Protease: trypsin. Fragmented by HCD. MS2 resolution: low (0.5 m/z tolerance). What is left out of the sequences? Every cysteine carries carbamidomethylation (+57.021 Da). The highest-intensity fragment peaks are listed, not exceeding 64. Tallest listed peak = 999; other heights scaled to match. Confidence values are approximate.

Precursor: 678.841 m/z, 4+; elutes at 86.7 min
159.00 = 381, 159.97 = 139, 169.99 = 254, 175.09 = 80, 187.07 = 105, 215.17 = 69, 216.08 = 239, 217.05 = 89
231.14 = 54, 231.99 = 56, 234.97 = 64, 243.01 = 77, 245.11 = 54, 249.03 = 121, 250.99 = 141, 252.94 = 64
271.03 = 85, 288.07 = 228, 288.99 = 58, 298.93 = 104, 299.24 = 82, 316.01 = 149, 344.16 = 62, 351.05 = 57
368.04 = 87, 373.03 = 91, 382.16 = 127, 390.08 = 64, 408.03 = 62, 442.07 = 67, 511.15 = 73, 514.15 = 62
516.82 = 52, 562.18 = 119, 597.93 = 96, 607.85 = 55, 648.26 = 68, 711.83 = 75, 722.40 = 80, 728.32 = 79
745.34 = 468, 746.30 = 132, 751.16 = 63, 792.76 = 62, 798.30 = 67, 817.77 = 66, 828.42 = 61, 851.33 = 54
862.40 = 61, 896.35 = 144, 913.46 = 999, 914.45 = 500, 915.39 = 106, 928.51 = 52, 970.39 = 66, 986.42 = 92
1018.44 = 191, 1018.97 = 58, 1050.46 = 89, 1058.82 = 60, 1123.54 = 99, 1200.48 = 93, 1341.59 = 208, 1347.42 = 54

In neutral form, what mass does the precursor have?
2711.335 Da; that is (m/z − 1.00728) times 4.

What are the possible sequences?
* WEFTIPFHEALSGFHPAPLCSIR	confident

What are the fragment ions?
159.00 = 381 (imm. W), 159.97 = 139 (unknown), 169.99 = 254 (unknown), 175.09 = 80 (y1), 187.07 = 105 (unknown), 215.17 = 69 (unknown), 216.08 = 239 (unknown), 217.05 = 89 (unknown)
231.14 = 54 (unknown), 231.99 = 56 (unknown), 234.97 = 64 (unknown), 243.01 = 77 (unknown), 245.11 = 54 (unknown), 249.03 = 121 (unknown), 250.99 = 141 (unknown), 252.94 = 64 (unknown)
271.03 = 85 (y2-NH3), 288.07 = 228 (y2 or a2), 288.99 = 58 (unknown), 298.93 = 104 (unknown), 299.24 = 82 (unknown), 316.01 = 149 (b2), 344.16 = 62 (unknown), 351.05 = 57 (unknown)
368.04 = 87 (unknown), 373.03 = 91 (unknown), 382.16 = 127 (unknown), 390.08 = 64 (unknown), 408.03 = 62 (unknown), 442.07 = 67 (unknown), 511.15 = 73 (unknown), 514.15 = 62 (unknown)
516.82 = 52 (unknown), 562.18 = 119 (unknown), 597.93 = 96 (y16(3+)), 607.85 = 55 (unknown), 648.26 = 68 (y5), 711.83 = 75 (unknown), 722.40 = 80 (unknown), 728.32 = 79 (unknown)
745.34 = 468 (y6), 746.30 = 132 (y6 iso1), 751.16 = 63 (unknown), 792.76 = 62 (unknown), 798.30 = 67 (y7-H2O), 817.77 = 66 (unknown), 828.42 = 61 (unknown), 851.33 = 54 (unknown)
862.40 = 61 (unknown), 896.35 = 144 (y16(2+) or y8-NH3), 913.46 = 999 (y8), 914.45 = 500 (y8 iso1), 915.39 = 106 (unknown), 928.51 = 52 (unknown), 970.39 = 66 (y17(2+)), 986.42 = 92 (unknown)
1018.44 = 191 (y18(2+)), 1018.97 = 58 (unknown), 1050.46 = 89 (y9), 1058.82 = 60 (unknown), 1123.54 = 99 (unknown), 1200.48 = 93 (unknown), 1341.59 = 208 (y12), 1347.42 = 54 (unknown)

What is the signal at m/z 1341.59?
That peak, m/z 1341.59, is y12: the last 12 residues (SGFHPAPLCSIR), charge 1+.

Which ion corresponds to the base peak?
m/z 913.46 corresponds to y8, i.e. the last 8 residues (PAPLCSIR), charge 1+.

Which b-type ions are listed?
b2.